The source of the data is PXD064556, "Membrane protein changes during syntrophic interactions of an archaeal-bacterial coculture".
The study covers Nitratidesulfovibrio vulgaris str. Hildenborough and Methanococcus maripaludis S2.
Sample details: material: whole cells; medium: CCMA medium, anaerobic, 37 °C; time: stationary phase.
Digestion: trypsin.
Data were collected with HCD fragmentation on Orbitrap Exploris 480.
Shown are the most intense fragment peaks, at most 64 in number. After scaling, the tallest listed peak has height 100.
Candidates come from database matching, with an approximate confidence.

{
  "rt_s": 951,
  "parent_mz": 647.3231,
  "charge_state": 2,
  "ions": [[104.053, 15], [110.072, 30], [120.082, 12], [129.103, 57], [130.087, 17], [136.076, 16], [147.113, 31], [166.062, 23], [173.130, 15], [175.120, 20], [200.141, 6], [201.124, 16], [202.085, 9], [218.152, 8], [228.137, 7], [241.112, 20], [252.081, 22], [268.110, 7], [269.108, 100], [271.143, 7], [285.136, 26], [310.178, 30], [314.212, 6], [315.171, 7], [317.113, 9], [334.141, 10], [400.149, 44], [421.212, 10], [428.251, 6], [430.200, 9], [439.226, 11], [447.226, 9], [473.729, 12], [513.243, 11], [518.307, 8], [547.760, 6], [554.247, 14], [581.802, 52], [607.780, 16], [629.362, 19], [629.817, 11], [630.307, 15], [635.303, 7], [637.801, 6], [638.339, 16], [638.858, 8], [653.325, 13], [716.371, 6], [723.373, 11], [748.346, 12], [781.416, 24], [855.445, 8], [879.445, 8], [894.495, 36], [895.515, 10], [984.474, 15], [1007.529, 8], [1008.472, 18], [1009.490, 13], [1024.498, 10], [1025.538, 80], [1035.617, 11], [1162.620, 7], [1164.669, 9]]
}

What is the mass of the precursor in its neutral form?
From (m/z − 1.00728) × 2 we get 1292.632 Da.

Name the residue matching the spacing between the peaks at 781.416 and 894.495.
Here the gap is 113.079, a match for leucine or isoleucine (L/I) with its residue mass of 113.084.

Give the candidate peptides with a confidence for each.
MHMLKVDEYK
Probability correct: 0.99

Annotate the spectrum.
104.053 -> imm M; 110.072 -> imm H; 129.103 -> y1-18; 130.087 -> y1-17; 136.076 -> imm Y; 147.113 -> y1; 241.112 -> a2; 269.108 -> b2; 310.178 -> y2; 400.149 -> b3; 421.212 -> y3-18; 554.247 -> y4; 581.802 -> y9^2; 635.303 -> y5-18; 723.373 -> b6-17; 781.416 -> y6; 894.495 -> y7; 984.474 -> b8; 1007.529 -> y8-18; 1025.538 -> y8

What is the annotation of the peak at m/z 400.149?
The peak at m/z 400.149 belongs to b3, i.e. the first 3 residues (MHM), charge 1+.